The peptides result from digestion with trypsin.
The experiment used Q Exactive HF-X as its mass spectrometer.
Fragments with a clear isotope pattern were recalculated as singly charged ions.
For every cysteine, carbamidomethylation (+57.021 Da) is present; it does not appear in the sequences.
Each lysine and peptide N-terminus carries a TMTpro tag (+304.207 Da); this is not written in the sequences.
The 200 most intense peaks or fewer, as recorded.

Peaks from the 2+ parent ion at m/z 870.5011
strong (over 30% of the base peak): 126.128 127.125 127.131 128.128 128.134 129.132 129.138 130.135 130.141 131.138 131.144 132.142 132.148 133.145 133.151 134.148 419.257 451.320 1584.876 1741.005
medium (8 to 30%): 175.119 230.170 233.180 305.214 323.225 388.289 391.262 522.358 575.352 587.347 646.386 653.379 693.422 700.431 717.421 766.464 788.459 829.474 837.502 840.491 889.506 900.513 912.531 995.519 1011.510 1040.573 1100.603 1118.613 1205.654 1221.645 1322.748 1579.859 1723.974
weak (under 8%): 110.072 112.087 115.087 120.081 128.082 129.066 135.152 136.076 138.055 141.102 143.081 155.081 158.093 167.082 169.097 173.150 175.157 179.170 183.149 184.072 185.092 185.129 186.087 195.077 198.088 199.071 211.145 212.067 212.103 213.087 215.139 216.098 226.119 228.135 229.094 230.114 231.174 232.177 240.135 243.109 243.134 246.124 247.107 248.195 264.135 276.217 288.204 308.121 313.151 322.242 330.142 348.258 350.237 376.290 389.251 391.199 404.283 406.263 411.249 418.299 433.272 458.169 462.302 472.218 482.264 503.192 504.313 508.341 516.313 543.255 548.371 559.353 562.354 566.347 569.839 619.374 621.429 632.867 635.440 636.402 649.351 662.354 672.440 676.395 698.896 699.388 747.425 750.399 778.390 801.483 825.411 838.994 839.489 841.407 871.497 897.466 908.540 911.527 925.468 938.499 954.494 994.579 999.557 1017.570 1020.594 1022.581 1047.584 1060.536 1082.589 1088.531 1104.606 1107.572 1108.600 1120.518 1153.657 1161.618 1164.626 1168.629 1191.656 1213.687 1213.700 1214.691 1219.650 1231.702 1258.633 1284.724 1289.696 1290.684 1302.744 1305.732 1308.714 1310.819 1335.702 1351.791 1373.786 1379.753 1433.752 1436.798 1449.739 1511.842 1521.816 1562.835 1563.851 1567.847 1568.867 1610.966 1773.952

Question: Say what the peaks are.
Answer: 451.320 -> y1, 522.358 -> y2, 636.402 -> y3, 693.422 -> y4, 840.491 -> y5, 911.527 -> y6, 1040.573 -> y7, 1153.657 -> y8, 419.257 -> b1, 516.313 -> b2, 587.347 -> b3, 700.431 -> b4, 829.474 -> b5, 900.513 -> b6, 1047.584 -> b7, 1104.606 -> b8, 619.374 -> y3-NH3, 676.395 -> y4-NH3, 391.262 -> a1, 559.353 -> a3, 672.440 -> a4, 801.483 -> a5, 243.109 -> internal GNA, 482.264 -> internal PALEA, 120.081 -> imm. F, 305.214 -> intact tag, 126.128 -> reporter ion, 127.125 -> reporter ion, 127.131 -> reporter ion, 128.128 -> reporter ion, 128.134 -> reporter ion, 129.132 -> reporter ion, 129.138 -> reporter ion, 130.135 -> reporter ion, 130.141 -> reporter ion, 131.138 -> reporter ion, 131.144 -> reporter ion, 132.142 -> reporter ion, 132.148 -> reporter ion, 133.145 -> reporter ion, 133.151 -> reporter ion, 134.148 -> reporter ion, 135.152 -> reporter ion

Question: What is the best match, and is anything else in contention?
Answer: NPALEAFGNAK 99%

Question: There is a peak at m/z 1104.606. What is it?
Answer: Assignment for m/z 1104.606: b8, i.e. the first 8 residues (NPALEAFG), charge 1+.

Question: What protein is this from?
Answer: Myosin heavy chain, cardiac muscle isoform isoform X3 (LOC103050634, A0A9F2QWV4), residues 313 to 323; the same sequence is also encoded elsewhere (other genes: 1).